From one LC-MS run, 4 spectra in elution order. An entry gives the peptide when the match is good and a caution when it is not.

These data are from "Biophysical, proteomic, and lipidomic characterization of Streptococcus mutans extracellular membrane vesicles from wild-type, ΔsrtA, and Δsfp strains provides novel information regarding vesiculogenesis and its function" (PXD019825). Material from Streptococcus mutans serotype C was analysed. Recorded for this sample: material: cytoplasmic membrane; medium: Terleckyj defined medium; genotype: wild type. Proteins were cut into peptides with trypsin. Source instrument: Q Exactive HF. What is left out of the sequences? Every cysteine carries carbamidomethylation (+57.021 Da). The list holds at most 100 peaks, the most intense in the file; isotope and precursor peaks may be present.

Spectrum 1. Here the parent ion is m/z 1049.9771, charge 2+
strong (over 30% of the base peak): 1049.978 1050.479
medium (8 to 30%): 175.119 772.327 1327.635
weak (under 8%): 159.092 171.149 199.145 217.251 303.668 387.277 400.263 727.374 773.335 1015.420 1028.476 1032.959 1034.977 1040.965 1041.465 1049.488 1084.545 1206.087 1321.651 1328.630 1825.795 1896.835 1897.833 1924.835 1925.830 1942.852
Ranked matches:
  VVSWYDNEMSYTSQLVR with a sodium ion in place of a proton (+21.982 Da) (unlocalised) (40%)
Peak assignments:
- 159.092: Imm-W
- 171.149: a2
- 175.119: y1
- 199.145: b2
- 387.277: y3
- 772.327: b6
- 773.335: b6 M+1
- 1015.420: b8
- 1040.965: precursor-H2O 2+
- 1041.465: precursor-H2O 2+ M+1
- 1049.978: precursor 2+
- 1050.479: precursor 2+ M+1
- 1084.545: y9
- 1327.635: y11
- 1328.630: y11 M+1
- 1825.795: b15
- 1924.835: b16
- 1925.830: b16 M+1

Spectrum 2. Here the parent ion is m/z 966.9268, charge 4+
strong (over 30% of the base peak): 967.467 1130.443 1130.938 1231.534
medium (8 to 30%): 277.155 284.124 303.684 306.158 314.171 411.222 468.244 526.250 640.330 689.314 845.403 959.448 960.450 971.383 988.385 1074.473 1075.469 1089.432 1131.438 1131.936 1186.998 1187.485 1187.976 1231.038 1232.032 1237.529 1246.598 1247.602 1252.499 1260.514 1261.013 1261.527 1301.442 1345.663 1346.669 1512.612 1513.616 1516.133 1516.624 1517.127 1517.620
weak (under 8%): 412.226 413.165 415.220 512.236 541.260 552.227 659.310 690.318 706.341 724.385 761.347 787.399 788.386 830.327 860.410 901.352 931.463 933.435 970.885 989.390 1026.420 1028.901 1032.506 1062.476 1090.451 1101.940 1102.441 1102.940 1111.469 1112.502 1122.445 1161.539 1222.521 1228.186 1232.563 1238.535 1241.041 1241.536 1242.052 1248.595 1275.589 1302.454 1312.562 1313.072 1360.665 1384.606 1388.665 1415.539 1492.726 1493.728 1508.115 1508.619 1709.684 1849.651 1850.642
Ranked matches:
  AIETAGYKPGEEVFLGFDCASSEFYDNGVYDYTK with a sodium ion in place of a proton (+21.982 Da) (unlocalised) (90%)
Peak assignments:
- 284.124: int PGE
- 314.171: b3
- 411.222: y3
- 412.226: y3 M+1
- 413.165: int PGEE
- 415.220: b4
- 468.244: b5-H2O
- 512.236: int PGEEV
- 526.250: y4
- 689.314: y5
- 690.318: y5 M+1
- 706.341: b7
- 788.386: y6
- 845.403: y7
- 959.448: y8
- 960.450: y8 M+1
- 970.885: y16 2+
- 971.383: y16 2+ M+1
- 1074.473: y9
- 1075.469: y9 M+1
- 1101.940: y18 2+
- 1102.441: y18 2+ M+1
- 1102.940: y18 2+ M+2
- 1130.443: y19 2+
- 1130.938: y19 2+ M+1
- 1131.438: y19 2+ M+2
- 1131.936: y19 2+ M+3
- 1186.998: y20 2+
- 1237.529: y10
- 1238.535: y10 M+1
- 1241.041: b23 2+
- 1241.536: b23 2+ M+1
- 1246.598: b12
- 1247.602: b12 M+1
- 1248.595: b12 M+2
- 1260.514: y21 2+
- 1261.013: y21 2+ M+1
- 1345.663: b13
- 1346.669: b13 M+1
- 1384.606: y11
- 1492.726: b14
- 1493.728: b14 M+1
- 1516.133: y26 2+
- 1516.624: y26 2+ M+1
- 1517.127: y26 2+ M+2
- 1517.620: y26 2+ M+3
- 1709.684: y14

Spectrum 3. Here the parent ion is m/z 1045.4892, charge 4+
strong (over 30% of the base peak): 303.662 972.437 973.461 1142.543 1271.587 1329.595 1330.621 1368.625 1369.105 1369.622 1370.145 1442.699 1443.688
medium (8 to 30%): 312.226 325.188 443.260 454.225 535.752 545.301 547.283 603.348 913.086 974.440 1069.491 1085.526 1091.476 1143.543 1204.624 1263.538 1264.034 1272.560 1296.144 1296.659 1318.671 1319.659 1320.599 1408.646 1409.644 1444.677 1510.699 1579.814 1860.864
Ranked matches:
  KGDFVYFDPPYIPLNETSSFTSYTHEGFTYEEQLR isolated at M+1 (85%)
  KGDFVYFDPPYIPLN(+0.98)ETSSFTSYTHEGFTYEEQLR (5%)
Peak assignments, taking the likeliest candidate:
- 325.188: int PLN
- 454.225: int PLNE
- 545.301: y4
- 547.283: b5
- 972.437: b8
- 1069.491: b9
- 1085.526: y8
- 1091.476: y18 2+
- 1142.543: y9
- 1143.543: y9 M+1
- 1263.538: y21 2+
- 1264.034: y21 2+ M+1
- 1271.587: y10
- 1329.595: b11
- 1368.625: y23 2+
- 1408.646: y11
- 1409.644: y11 M+1
- 1442.699: b12
- 1860.864: y15

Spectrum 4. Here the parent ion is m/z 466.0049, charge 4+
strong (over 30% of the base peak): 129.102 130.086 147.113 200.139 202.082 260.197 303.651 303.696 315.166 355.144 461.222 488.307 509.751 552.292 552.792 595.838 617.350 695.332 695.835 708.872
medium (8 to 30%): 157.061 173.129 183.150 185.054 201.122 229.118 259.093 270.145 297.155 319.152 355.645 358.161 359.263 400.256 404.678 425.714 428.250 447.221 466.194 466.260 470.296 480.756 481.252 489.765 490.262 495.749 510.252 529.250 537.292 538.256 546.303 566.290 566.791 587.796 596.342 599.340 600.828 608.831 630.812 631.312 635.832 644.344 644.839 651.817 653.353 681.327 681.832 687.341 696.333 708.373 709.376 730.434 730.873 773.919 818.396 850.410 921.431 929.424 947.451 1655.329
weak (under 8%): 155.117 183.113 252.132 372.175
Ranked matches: unidentified